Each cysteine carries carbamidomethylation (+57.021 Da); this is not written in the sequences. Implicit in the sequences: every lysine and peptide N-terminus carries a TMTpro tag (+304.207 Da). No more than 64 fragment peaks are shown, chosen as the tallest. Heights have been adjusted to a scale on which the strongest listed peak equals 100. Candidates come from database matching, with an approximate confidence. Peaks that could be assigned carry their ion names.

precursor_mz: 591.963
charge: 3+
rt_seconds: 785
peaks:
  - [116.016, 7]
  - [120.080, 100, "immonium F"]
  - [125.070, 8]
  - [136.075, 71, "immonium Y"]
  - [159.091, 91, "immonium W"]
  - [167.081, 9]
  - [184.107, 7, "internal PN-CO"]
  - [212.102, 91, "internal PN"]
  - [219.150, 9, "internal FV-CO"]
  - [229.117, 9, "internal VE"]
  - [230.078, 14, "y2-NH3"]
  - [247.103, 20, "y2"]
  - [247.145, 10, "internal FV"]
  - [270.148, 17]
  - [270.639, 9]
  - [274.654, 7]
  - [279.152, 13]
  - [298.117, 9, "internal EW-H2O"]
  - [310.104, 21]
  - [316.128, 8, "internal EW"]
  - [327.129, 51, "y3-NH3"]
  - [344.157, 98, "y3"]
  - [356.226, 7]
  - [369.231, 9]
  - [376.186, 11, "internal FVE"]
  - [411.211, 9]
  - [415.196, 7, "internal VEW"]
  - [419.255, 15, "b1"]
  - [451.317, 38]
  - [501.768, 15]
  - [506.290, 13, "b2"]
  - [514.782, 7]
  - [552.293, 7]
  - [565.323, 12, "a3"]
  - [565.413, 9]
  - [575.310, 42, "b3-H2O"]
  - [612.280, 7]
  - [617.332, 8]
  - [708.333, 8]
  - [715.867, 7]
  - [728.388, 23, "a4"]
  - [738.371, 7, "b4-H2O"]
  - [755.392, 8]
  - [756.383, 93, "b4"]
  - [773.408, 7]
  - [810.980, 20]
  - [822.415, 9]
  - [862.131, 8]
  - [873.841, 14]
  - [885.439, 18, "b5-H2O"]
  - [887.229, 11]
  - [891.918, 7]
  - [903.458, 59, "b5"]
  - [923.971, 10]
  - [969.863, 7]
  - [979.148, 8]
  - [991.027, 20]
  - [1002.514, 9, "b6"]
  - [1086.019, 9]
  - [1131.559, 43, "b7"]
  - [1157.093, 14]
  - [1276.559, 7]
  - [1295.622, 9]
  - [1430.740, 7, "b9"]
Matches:
* NSSYFVEWIPNN | firm
Mods: only the fixed ones
Explained intensity: 71%
Backbone bonds with an ion: 8 of 11
Measured neutral mass: 1772.867 Da
Peptide ends: one end was not made by the enzyme
Order not fixed by the main ion series: S3-Y4, W8-I9

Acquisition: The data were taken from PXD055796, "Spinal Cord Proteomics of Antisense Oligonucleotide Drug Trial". This sample is of Homo sapiens origin. The sample: run type: fraction series; material: spinal cord tissue; extract: high-pH reversed-phase peptide fraction; fraction: 86. The proteins had been digested by trypsin. The instrument in this experiment was Orbitrap Astral; ions were fragmented by HCD.